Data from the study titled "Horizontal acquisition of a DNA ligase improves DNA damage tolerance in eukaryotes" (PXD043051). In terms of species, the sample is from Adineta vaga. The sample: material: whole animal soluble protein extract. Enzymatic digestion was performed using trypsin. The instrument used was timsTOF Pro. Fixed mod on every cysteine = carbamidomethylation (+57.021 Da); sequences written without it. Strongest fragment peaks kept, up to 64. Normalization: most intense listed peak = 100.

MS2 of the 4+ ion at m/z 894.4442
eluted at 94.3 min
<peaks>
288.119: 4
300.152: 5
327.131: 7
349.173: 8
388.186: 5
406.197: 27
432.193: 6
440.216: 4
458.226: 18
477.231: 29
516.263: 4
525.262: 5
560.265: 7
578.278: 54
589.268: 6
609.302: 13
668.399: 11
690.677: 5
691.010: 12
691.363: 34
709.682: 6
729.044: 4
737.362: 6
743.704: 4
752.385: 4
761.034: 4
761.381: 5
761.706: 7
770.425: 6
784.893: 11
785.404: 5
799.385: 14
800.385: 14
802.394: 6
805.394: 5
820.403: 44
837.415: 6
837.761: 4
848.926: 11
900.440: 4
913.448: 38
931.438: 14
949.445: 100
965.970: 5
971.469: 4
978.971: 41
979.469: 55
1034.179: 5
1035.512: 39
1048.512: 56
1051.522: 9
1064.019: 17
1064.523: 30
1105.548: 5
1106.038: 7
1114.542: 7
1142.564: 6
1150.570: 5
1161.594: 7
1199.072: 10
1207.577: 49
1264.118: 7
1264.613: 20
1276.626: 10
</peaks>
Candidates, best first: unassigned
Measured neutral mass: 3573.748 Da